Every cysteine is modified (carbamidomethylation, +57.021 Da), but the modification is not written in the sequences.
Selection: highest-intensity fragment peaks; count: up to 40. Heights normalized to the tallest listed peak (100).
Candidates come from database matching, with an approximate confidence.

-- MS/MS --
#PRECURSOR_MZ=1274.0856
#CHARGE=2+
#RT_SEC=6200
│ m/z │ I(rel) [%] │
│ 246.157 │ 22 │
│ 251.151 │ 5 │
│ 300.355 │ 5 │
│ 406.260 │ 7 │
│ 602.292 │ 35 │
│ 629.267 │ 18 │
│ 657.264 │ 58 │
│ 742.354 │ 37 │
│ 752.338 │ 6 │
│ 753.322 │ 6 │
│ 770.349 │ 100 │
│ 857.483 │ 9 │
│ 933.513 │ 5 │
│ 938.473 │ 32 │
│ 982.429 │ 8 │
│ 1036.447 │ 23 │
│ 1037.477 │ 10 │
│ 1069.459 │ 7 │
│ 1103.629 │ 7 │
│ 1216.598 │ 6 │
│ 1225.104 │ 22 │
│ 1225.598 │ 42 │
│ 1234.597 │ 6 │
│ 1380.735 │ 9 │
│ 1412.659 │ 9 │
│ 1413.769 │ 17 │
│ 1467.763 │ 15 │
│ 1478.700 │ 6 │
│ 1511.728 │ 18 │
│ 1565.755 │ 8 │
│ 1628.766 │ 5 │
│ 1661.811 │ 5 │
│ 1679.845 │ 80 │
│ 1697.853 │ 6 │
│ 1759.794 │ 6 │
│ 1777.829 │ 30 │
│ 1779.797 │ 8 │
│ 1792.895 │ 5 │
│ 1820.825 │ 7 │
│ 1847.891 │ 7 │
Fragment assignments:
246.157 y2 +AR
602.292 y6
1036.447 y10
1234.597 y12 +VV
1478.700 y14 +PF
1565.755 y15 +S
1777.829 y17 +PD
657.264 b5
770.349 b6 +I
982.429 b8 +PD
1069.459 b9 +S
1412.659 b12 +PFV
1511.728 b13 +V
742.354 y8-H3PO4
938.473 y10-H3PO4
1380.735 y14-H3PO4
1467.763 y15-H3PO4
1679.845 y17-H3PO4
1759.794 y17-H2O
752.338 b6-H2O
753.322 b6-NH3
1847.891 b17-H3PO4
629.267 a5
1225.104 precursor-H3PO4++
251.151 int(HI)
1225.598 precursor-H3PO4++ isotope
Hits:
* FNEEHIPDSPFVVPVAS(ph)PSGDAR (confidence 90%)
Modifications: phosphorylation on S17
Chemical formula: C110H164N29O39P
Calculated monoisotopic mass: 2546.1479 Da
Precursor error: +3.4 ppm
Explained intensity: 86%
Backbone bonds with an ion: 9 of 22
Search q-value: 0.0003
Neutral mass: 2546.157 Da

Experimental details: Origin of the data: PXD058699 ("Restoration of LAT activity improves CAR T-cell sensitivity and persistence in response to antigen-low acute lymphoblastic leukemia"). Sample: Homo sapiens. Digest: trypsin. The mass spectrometer used was Q Exactive HF-X, with HCD as the fragmentation method.